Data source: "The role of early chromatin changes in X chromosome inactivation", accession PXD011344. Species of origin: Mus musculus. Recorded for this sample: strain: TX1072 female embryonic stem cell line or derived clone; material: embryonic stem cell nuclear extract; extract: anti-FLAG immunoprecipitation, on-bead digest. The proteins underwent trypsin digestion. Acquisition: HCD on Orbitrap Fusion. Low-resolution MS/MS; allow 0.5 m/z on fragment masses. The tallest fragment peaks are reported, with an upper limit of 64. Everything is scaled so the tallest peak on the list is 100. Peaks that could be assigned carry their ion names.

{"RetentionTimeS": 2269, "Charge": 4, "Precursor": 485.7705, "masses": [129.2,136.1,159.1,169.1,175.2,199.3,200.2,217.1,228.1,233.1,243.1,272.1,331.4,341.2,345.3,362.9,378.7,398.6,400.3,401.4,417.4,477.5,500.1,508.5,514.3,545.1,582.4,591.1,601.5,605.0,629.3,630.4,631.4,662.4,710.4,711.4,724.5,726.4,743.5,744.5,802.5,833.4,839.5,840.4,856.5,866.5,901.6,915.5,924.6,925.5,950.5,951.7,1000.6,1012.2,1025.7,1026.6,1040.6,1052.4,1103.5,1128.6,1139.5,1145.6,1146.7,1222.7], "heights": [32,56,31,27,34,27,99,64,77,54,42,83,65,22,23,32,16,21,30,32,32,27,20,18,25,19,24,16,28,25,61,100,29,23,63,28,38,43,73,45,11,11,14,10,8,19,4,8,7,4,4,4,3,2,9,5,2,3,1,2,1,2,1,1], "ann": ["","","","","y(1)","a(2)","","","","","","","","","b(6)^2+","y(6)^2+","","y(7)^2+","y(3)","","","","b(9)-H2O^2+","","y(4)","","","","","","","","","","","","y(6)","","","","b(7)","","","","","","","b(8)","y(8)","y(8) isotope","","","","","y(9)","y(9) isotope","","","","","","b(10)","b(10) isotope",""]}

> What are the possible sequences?
PEEHPVLLTEAPLNPKR - confident

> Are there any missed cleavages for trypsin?
Missed cleavage count: 1; located after K16.

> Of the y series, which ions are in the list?
y1, y3, y4, y6, y7, y8 and y9.